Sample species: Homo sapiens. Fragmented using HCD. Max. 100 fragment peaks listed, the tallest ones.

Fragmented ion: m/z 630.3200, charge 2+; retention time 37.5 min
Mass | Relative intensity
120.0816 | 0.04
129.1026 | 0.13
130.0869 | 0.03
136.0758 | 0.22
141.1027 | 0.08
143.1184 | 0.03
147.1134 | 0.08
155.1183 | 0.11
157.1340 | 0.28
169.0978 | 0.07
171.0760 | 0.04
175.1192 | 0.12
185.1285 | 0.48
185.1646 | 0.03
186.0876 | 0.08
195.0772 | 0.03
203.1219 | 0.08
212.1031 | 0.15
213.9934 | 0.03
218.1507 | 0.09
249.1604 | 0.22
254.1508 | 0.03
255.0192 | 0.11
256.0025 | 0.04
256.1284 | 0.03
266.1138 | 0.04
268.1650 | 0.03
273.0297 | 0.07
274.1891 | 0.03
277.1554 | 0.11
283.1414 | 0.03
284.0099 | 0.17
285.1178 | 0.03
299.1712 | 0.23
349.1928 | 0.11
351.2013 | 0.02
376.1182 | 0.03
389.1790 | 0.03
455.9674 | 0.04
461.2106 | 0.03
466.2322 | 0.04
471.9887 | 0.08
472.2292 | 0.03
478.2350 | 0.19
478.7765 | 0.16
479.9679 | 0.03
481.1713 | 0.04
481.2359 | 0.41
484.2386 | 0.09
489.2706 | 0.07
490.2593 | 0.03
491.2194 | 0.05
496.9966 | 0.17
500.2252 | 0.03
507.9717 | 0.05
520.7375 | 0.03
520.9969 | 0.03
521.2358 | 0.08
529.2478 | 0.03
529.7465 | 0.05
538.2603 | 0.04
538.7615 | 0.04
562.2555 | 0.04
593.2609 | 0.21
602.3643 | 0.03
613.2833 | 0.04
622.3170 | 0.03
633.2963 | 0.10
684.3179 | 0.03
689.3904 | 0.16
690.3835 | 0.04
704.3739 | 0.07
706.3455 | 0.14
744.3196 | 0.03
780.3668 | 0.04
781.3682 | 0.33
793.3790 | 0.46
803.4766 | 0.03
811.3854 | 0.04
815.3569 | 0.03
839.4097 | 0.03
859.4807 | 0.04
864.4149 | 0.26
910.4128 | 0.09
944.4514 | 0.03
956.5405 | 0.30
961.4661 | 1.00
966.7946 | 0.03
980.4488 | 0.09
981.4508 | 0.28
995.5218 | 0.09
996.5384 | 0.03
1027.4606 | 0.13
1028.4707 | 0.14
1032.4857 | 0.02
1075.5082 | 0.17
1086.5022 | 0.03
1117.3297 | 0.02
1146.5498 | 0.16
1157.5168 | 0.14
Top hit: IANPASLDEMAK - 0.99
PTMs: none; Formula: C53H90N14O19S; Theoretical neutral mass: 1258.6227 Da; Precursor error: +2.1 ppm; Intensity explained: 51%; Protein's organism: Homo sapiens; Precursor neutral mass: 1258.625 Da; Stretches of unproven order: none
Fragment ions: y1 (147.11), y2 (218.15), y3 (349.19), y4 (478.24), y5 (593.26), y6 (706.35), y7 (793.38), y8 (864.41), y9 (961.47), y9 2+ (481.24), y10 (1075.51), y10 2+ (538.26), y11 (1146.55), b2 (185.13), b3 (299.17), y1-H2O (129.10), y1-NH3 (130.09), y4-NH3 (461.21), y9-NH3 (944.45), y9-H2O 2+ (472.23), y10-H2O 2+ (529.25), y10-NH3 2+ (529.75), a2 (157.13), int(PA-CO) (141.10), int(PA) (169.10), int(AN) (186.09), int(NP) (212.10), int(PAS) (256.13), int(ANP) (283.14), int(DEM) (376.12), int(PASLD) (484.24), int(PASLDE) (613.28), y10 2+ isotope (538.76)